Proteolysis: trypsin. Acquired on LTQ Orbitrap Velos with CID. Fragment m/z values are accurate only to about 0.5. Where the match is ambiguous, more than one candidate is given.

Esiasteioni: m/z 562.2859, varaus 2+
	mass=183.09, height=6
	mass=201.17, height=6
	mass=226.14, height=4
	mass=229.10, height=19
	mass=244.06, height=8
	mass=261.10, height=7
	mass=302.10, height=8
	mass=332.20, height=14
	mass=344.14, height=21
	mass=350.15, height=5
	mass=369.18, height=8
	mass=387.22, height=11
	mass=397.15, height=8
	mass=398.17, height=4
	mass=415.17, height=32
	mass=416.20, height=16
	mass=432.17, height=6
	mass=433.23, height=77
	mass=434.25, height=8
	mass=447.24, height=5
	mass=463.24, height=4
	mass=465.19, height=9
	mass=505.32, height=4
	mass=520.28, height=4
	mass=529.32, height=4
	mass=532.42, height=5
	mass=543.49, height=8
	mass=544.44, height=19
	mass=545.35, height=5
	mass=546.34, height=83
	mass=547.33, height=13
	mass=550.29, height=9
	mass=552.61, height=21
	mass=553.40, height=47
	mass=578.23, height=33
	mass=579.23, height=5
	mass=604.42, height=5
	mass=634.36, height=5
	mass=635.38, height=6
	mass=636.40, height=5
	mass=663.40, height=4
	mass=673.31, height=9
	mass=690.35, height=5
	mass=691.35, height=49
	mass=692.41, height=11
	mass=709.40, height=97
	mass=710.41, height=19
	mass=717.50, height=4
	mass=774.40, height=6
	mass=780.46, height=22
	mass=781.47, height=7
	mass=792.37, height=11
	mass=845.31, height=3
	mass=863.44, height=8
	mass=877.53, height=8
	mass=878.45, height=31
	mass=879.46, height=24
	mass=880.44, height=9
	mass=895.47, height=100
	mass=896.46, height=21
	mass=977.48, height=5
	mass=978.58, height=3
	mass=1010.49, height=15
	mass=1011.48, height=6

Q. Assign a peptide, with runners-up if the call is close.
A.
  LDDAYITANK (almost certain, 99%)

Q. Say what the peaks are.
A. 201.17 is a2, 229.10 is b2, 244.06 is y2-NH3, 261.10 is y2, 332.20 is y3, 344.14 is b3, 387.22 is a4, 397.15 is b4-H2O, 415.17 is b4, 433.23 is y4, 434.25 is y4 isotope, 529.32 is y5-NH3, 546.34 is y5, 547.33 is y5 isotope, 550.29 is a5, 553.40 is p-H2O 2+, 578.23 is b5, 579.23 is b5 isotope, 663.40 is a6, 673.31 is b6-H2O, 691.35 is b6, 709.40 is y6, 710.41 is y6 isotope, 774.40 is b7-H2O, 780.46 is y7, 781.47 is y7 isotope, 792.37 is b7, 845.31 is b8-H2O, 863.44 is b8, 877.53 is y8-H2O, 878.45 is y8-NH3, 895.47 is y8, 896.46 is y8 isotope, 977.48 is b9, 978.58 is b9 isotope, 1010.49 is y9, 1011.48 is y9 isotope

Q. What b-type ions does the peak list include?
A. b2, b3, b4, b5, b6, b7, b8 and b9.

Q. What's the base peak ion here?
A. The m/z 895.47 peak is y8, meaning the last 8 residues (DAYITANK), charge 1+.

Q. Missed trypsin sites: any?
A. It has none.

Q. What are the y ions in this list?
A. y2, y3, y4, y5, y6, y7, y8 and y9.